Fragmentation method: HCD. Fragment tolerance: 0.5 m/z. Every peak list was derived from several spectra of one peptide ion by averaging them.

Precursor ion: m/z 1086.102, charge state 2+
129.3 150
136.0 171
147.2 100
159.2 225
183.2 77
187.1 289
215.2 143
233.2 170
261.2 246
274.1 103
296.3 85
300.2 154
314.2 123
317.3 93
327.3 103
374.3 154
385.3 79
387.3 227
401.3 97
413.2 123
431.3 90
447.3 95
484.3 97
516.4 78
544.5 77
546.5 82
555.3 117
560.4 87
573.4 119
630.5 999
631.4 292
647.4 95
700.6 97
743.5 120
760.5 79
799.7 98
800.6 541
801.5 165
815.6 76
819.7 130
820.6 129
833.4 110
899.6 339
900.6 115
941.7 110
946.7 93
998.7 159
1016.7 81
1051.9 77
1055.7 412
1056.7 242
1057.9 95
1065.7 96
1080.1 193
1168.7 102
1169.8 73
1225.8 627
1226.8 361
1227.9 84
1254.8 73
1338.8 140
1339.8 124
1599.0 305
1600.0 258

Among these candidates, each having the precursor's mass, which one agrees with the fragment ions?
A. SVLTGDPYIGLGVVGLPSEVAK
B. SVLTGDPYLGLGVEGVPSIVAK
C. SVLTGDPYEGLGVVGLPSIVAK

The answer is A.

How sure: confident
Fragment matches: imm. Y at 136.0, y1 at 147.2, a2 at 159.2, b2 at 187.1, b3 at 300.2, y3 at 317.3, b4 at 401.3, y5-NH3 at 516.4, b6-H2O at 555.3, b6 at 573.4, y6 at 630.5, y6 iso1 at 631.4, y7 at 743.5, y8 at 800.6, y8 iso1 at 801.5, b8-H2O at 815.6, b8 at 833.4, y9 at 899.6, y9 iso1 at 900.6, b9 at 946.7, y10 at 998.7, y11 at 1055.7, y11 iso1 at 1056.7, y12 at 1168.7, y12 iso1 at 1169.8, y13 at 1225.8, y13 iso1 at 1226.8, b13-H2O at 1254.8, y14 at 1338.8, y14 iso1 at 1339.8, y16 at 1599.0, y16 iso1 at 1600.0